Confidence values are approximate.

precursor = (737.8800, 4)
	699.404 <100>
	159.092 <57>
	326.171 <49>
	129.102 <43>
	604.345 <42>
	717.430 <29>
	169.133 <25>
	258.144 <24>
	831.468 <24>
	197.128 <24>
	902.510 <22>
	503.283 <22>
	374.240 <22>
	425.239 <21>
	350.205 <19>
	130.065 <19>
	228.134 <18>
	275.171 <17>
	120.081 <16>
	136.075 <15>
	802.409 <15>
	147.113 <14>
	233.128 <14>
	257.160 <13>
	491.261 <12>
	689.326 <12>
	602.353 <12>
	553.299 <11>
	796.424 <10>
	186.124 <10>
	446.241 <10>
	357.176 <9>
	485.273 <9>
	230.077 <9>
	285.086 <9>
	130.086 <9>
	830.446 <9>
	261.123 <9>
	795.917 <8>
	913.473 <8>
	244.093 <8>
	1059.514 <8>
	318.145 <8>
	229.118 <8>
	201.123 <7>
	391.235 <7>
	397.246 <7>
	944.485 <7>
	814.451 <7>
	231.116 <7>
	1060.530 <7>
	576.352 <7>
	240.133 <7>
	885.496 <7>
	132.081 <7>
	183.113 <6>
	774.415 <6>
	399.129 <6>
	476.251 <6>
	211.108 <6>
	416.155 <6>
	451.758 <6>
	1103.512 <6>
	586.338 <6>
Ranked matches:
* KGGTFLLNAPYGKNEIWDNMPVEVQK (very strong, 99%)
Molecular formula: C134H206N34O39S
Calculated monoisotopic mass: 2947.4902 Da
Error: +0.2 ppm
Share of listed intensity explained: 87%
Bonds covered: 16 of 25
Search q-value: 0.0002
Protein match: Pyruvate ferredoxin/flavodoxin oxidoreductase family protein (TDE_0665, Q73PY0)
Order taken from the database: K1-G2, G3-F5, P10-E15, I16-W17
Peak identities: 120.08 imm(F), 129.10 y1-H2O, 130.09 y1-NH3, 136.08 imm(Y), 147.11 y1, 159.09 imm(W), 169.13 internal-PV-CO, 186.12 b2, 197.13 internal-PV, 201.12 internal-VE-CO, 211.11 internal-VE-H2O, 228.13 internal-LN, 229.12 internal-VE, 230.08 internal-DN, 233.13 internal-PY-CO, 244.09 internal-NE, 257.16 y2-H2O, 258.14 y2-NH3, 261.12 internal-PY, 275.17 y2, 318.15 internal-PYG, 326.17 internal-PVE, 350.21 y6^2+, 357.18 internal-NEI, 374.24 y3, 416.16 internal-WDN, 425.24 internal-PVEV, 446.24 internal-PYGK, 451.76 b9^2+, 485.27 y4-H2O, 491.26 b5, 503.28 y4, 553.30 internal-PVEVQ, 576.35 a6, 586.34 b6-H2O, 602.35 y5, 604.35 b6, 689.33 internal-PYGKNE, 699.40 y6, 717.43 b7, 795.92 b15^2+, 796.42 b15^2+ isotope, 814.45 b8-NH3, 830.45 y7, 831.47 b8, 902.51 b9, 944.49 y8, 1059.51 y9

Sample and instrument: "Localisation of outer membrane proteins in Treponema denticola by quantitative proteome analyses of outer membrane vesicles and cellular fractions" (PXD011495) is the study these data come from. The sample was prepared from Treponema denticola ATCC 35405. Sample conditions: strain: ATCC 35405. Protease: trypsin. Spectra from Q Exactive.